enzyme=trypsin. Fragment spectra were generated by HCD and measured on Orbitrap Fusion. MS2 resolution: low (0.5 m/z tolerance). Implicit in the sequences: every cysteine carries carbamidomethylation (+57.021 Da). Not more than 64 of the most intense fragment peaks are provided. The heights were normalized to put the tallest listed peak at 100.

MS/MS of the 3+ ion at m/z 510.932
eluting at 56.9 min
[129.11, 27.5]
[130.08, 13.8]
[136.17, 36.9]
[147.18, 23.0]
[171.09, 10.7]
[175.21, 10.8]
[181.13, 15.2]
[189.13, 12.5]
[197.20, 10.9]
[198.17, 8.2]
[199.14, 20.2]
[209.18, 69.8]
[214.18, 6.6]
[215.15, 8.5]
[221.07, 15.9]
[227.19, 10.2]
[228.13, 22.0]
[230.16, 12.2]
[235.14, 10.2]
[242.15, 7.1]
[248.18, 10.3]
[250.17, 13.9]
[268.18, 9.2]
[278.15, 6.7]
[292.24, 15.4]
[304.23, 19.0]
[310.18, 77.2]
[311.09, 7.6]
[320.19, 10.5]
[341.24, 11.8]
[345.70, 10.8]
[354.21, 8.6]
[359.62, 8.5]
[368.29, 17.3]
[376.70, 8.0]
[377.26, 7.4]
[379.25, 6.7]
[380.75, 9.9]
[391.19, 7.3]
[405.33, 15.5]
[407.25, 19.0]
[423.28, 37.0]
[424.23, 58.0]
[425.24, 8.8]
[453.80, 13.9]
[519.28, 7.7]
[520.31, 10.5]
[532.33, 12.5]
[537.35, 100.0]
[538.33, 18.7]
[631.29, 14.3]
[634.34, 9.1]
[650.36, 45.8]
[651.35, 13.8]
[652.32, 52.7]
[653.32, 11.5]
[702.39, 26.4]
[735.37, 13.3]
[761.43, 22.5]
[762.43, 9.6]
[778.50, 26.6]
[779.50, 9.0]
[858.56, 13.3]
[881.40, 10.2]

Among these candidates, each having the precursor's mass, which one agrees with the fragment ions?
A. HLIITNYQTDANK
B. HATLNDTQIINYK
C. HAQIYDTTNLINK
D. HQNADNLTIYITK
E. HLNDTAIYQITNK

B = HATLNDTQIINYK.

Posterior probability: 99%
Peak annotations: 537.35 is y_4 or b_5; 310.18 is y_2 or b_3; 209.18 is b_2; 424.23 is y_3; 652.32 is b_6; 650.36 is y_5; 423.28 is b_4; 136.17 is imm. Y; 129.11 is y_1-H2O; 778.50 is y_6; 147.18 is y_1; 761.43 is y_6-NH3; 407.25 is y_3-NH3; 292.24 is y_2-H2O or b_3-H2O; 181.13 is a_2; 651.35 is y_5 iso1; 735.37 is b_7-H2O; 653.32 is b_6 iso1; 520.31 is b_5-NH3 or y_4-NH3; 881.40 is b_8; 762.43 is y_6-NH3 iso1; 634.34 is b_6-H2O; 779.50 is y_6 iso1; 425.24 is y_3 iso1; 377.26 is b_7++